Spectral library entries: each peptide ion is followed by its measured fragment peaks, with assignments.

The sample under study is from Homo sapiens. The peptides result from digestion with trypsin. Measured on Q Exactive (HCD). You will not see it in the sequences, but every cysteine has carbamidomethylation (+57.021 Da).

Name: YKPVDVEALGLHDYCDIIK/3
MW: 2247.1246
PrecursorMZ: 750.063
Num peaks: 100
159.094 11
169.135 43
175.122 17
183.152 13
197.130 26
201.126 42
223.157 16
228.102 11
229.123 23
247.147 19
251.156 14
260.201 26 y(2)
275.141 20 b(2)-NH3
292.169 48 b(2)
312.159 58 int PVD
314.679 11
344.154 9
361.188 10
373.289 12 y(3)
383.233 14
392.184 12
405.219 9
411.225 22 int PVDV
415.191 12
430.234 13
531.287 13
532.259 18 y(8)++
532.753 12
540.276 23
541.272 9
559.261 12
577.277 13
611.310 32 int PVDVEA
617.315 11 y(10)++
628.349 68
629.343 24
643.268 9
648.335 8 y(5)
653.015 20
653.340 34 b(12)-NH3++
671.330 9
696.373 14
706.328 9
709.372 10 y(12)++
724.381 17
741.384 8
742.415 64
759.367 9
760.362 9
773.890 11 y(13)++
781.418 20
791.413 29
792.868 42
811.393 20 y(6)
823.428 21 y(14)++
835.909 8
849.420 8
861.354 9
873.441 9
874.443 10
880.949 34 y(15)++
881.438 42
890.489 9
893.471 9
894.484 21
926.438 24 y(7)
930.471 19 y(16)++
938.456 19 b(16)++
950.413 9
974.428 13
975.464 10
978.997 100 y(17)++
991.549 16
1018.552 15
1031.553 11
1032.524 12
1062.592 9
1063.495 47 y(8)
1064.485 27
1065.503 11
1087.492 11
1088.516 9
1131.618 9
1176.568 15 y(9)
1233.617 70 y(10)
1234.601 46
1237.534 15
1248.645 22
1249.597 16
1255.569 19
1276.694 9
1289.722 26
1290.702 12
1346.698 27 y(11)
1347.682 17
1388.585 11
1417.713 25 y(12)
1546.775 17 y(13)
1584.700 16
1697.767 13
ID confidence: 99%

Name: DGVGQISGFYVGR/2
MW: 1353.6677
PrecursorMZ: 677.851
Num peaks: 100
101.072 20 imm Q
102.056 42
104.054 36
110.073 30
120.082 32 imm F
127.088 17
129.104 40
130.088 19
136.077 38 imm Y
143.119 19
147.115 46
155.083 27
159.094 25
171.115 52
172.112 15
173.130 17
175.121 19 y(1)
183.115 11
185.167 18
186.090 34
200.107 20
201.125 32
203.125 24
227.105 10
229.120 17
231.116 11
232.144 13 y(2)
233.135 15
240.137 11
244.131 15 a(3)
256.134 10
261.131 11
270.184 12
272.118 22
297.123 22
314.151 15
329.152 11 b(4)
331.211 14 y(3)
333.196 10
343.167 13
353.220 20
357.255 12
359.190 11
368.197 23
371.231 14
374.214 14
376.223 10
380.197 18
395.205 11
396.192 18
413.215 15
420.227 13
457.209 11 b(5)
468.294 12
494.276 15 y(4)
497.222 20
501.300 12
534.273 15
549.813 30
550.308 14
554.263 10
582.319 14
591.302 11
592.338 16
610.313 20
630.349 11
641.335 12 y(5)
660.340 14
668.886 17
669.358 11
698.371 33 y(6)
720.356 14
721.380 13
723.388 13
734.382 11
753.428 13
772.437 13
785.403 100 y(7)
792.424 10
793.420 11
820.390 26
829.466 52
834.411 16
835.394 10
837.422 14
849.437 23
872.499 17
884.482 34
898.484 57 y(8)
907.459 13
921.465 15
942.557 28
963.436 14
983.535 14
984.520 11
1012.471 10
1026.530 14 y(9)
1083.566 49 y(10)
1084.582 42
1098.600 34
ID confidence: 99%

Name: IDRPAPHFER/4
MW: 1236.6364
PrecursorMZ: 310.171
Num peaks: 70
86.097 100 imm L/I
86.107 2
88.040 3 imm D
100.481 1
110.073 24 imm H
112.088 3 imm R-NH3
115.088 2
120.082 8 imm F
129.102 3
141.104 3 int PA-CO
147.113 3
166.063 1
169.100 2 int PA
171.077 2
175.121 16 y(1)
206.620 5
207.127 4 int PH-CO
212.512 4
219.081 4
220.619 2
221.088 4
225.045 2
226.120 1 y(3)++
235.121 2 int PH
239.098 7
255.111 5
261.889 3
263.909 4
266.163 3
269.142 5
272.139 7 int DR
273.927 2
277.122 2 int FE
280.161 2
285.145 2 y(7)+++
286.924 6
287.138 2 y(2)-NH3
288.212 1
291.941 3
294.651 9 y(4)++
304.163 11 y(2)
315.679 2
323.678 23
325.202 4 int RPA
337.186 28 y(8)+++
337.673 9
343.179 13 y(5)++
355.846 2
369.523 3
369.855 3
374.246 3
375.416 2
375.529 92 y(9)+++
375.638 3
375.693 2
385.254 2
412.237 6
427.221 6 y(7)++
434.212 2 y(3)-NH3
440.230 47 int DRPA
451.236 53 y(3)
475.743 2
484.731 2
505.278 2 y(8)++
537.281 10
588.294 22 y(4)
592.557 1
674.341 2
685.346 6 y(5)
1076.049 1
ID confidence: 99%

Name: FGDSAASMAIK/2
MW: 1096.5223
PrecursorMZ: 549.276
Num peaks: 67
84.081 2 imm K-NH3
86.097 9 imm L/I
104.054 2 imm M
110.072 3
120.082 100 imm F
120.099 2
129.103 6 y(1)-H2O
130.087 4 y(1)-NH3
132.081 2
137.190 1
137.211 1
143.119 2
147.115 10 y(1)
159.076 2
166.087 2
175.073 2 int DS-CO
177.104 12 a(2)
187.073 1
191.118 1
201.124 2
201.613 1
203.068 2 int DS
205.099 15 b(2)
212.155 3
217.090 1
230.116 1 int SAA
248.142 2
260.201 4 y(2)
272.110 2 int ASM-H2O
272.544 1
285.123 1
290.119 3 int ASM
300.958 2
313.121 2
320.130 8 b(3)
331.238 5 y(3)
354.145 2
361.160 5 int AASM
363.194 2
402.178 1
407.167 2 b(4)
414.194 1
430.184 2
432.200 3
462.274 3 y(4)
474.233 2
474.762 3
475.260 12
501.217 1
505.257 9
506.247 1
519.233 2
531.242 2
539.790 4
540.279 2 prec-H2O++
620.355 12 y(6)
632.348 3
634.270 2
635.315 2
673.278 2
691.397 8 y(7)
778.425 10 y(8)
893.450 9 y(9)
932.456 3 y(10)-H2O
950.476 17 y(10)
1051.529 13
1052.515 5
ID confidence: 99%